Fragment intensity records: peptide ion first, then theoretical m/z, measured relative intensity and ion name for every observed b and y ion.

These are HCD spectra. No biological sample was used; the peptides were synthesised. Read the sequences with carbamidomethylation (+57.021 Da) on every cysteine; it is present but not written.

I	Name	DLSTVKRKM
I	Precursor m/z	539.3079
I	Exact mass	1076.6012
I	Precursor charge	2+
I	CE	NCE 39
mass/charge	abundance	assignment
150.058	100	y1
229.118	61	b2
278.153	19	y2
316.150	7	b3
331.213	6	y5++
381.736	13	y6++
425.252	57	y7++
434.254	17	y3
481.794	17	y8++
516.266	5	b5
562.349	49	y4
661.418	35	y5
762.465	36	y6
849.497	86	y7
//

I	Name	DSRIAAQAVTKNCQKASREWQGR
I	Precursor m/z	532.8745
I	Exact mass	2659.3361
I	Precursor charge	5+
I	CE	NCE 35
mass/charge	abundance	assignment
175.119	41	y1
203.066	3	b2
232.140	5	y2
272.148	12	b5++
307.666	18	b6++
359.167	23	b3
371.696	15	b7++
373.200	1	y9+++
407.214	6	b8++
416.215	1	y6++
459.731	9	y7++
469.230	3	y11+++
472.251	23	b4
495.249	36	y8++
507.244	15	y12+++
543.289	58	b5
546.278	8	y4
549.943	46	y13+++
559.297	21	y9++
581.637	2	b16+++
583.625	100	y14+++
610.648	3	b17+++
614.326	60	b6
616.648	37	y15+++
623.326	14	y10++
640.327	40	y16+++
675.321	3	y5
683.013	2	y17+++
703.341	22	y11++
706.692	2	y18+++
730.371	2	y19+++
742.384	21	b7
760.363	70	y12++
813.421	13	b8
824.410	19	y13++
874.934	24	y14++
924.468	3	y15++
959.987	2	y16++
//

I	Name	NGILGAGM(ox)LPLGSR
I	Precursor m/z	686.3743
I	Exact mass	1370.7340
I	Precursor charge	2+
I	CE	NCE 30
mass/charge	abundance	assignment
172.072	41	b2
175.119	3	y1
262.151	2	y2
285.156	100	b3
319.172	6	y3
398.240	7	b4
432.257	2	y4
455.261	1	b5
459.247	2	y9++
487.758	3	y10++
526.298	2	b6
529.309	34	y5
544.300	20	y11++
600.842	2	y12++
642.393	28	y6
730.355	2	b8
789.429	6	y7
843.439	2	b9
846.450	35	y8
917.487	18	y9
974.509	91	y10
1087.593	71	y11
//

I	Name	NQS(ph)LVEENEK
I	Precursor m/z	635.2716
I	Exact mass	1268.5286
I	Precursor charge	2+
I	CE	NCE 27
mass/charge	abundance	assignment
147.113	11	y1
243.109	57	b2
276.155	7	y2
374.180	2	y6++
390.198	21	y3
410.107	14	b3
430.722	1	y7++
519.241	32	y4
523.191	3	b4
622.260	11	b5
648.284	100	y5
747.352	84	y6
751.302	2	b6
860.436	50	y7
880.345	1	b7
994.388	1	b8
1027.434	55	y8
1123.430	2	b9
//

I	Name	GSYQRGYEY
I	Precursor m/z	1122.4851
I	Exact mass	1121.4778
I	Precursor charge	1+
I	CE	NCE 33
mass/charge	abundance	assignment
308.124	15	b3
436.183	16	b4
592.284	100	b5
649.305	10	b6
687.310	19	y5
812.369	13	b7
815.368	11	y6
941.411	98	b8
978.432	11	y7
//

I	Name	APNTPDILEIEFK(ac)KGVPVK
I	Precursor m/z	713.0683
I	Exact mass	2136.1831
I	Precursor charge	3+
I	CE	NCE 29
mass/charge	abundance	assignment
147.113	21	y1
169.097	16	b2
246.181	2	y2
283.140	7	b3
343.234	57	y3
384.188	21	b4
442.302	3	y4
472.800	6	y8++
499.324	14	y5
537.321	5	y9++
593.863	6	y10++
596.267	2	b6
627.419	15	y6
658.385	2	y11++
709.352	6	b7
714.927	7	y12++
755.893	6	b13++
771.469	7	y13++
797.524	7	y7
822.436	2	b8
828.982	10	y14++
848.451	2	b15++
877.509	100	y15++
897.985	3	b16++
928.032	27	y16++
944.593	14	y8
951.478	11	b9
985.054	26	y17++
1033.580	3	y18++
1073.635	18	y9
1186.719	11	y10
1315.762	10	y11
1428.846	5	y12
//

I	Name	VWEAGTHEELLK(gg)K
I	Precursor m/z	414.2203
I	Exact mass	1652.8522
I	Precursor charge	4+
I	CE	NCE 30
mass/charge	abundance	assignment
147.113	65	y1
286.155	60	b2
389.251	83	y2
415.198	7	b3
502.335	45	y3
505.785	54	y7++
520.228	6	b9++
556.309	77	y8++
584.820	56	y9++
615.419	14	y4
620.338	100	y10++
684.859	55	y11++
744.461	21	y5
873.504	32	y6
1039.448	8	b9
//

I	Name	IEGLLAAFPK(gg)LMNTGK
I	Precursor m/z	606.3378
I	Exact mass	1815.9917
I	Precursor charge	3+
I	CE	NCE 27
mass/charge	abundance	assignment
147.113	8	y1
204.134	3	y2
243.134	31	b2
300.155	18	b3
413.239	11	b4
419.225	5	y4
501.774	100	y8++
526.324	3	b5
550.265	13	y5
575.308	29	y9++
597.361	20	b6
610.826	5	y10++
646.345	18	y11++
663.349	12	y6
668.398	13	b7
702.887	21	y12++
787.940	42	y14++
815.466	4	b8
852.461	24	y15++
905.487	9	y7
1002.540	81	y8
1149.609	21	y9
1220.646	17	y10
1291.683	5	y11
//

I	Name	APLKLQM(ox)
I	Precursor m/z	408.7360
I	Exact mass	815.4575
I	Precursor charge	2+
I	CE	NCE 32
mass/charge	abundance	assignment
166.053	52	y1
169.097	27	b2
268.149	19	y4++
294.112	29	y2
373.217	99	y6++
407.196	24	y3
535.291	65	y4
648.375	100	y5
745.428	16	y6
//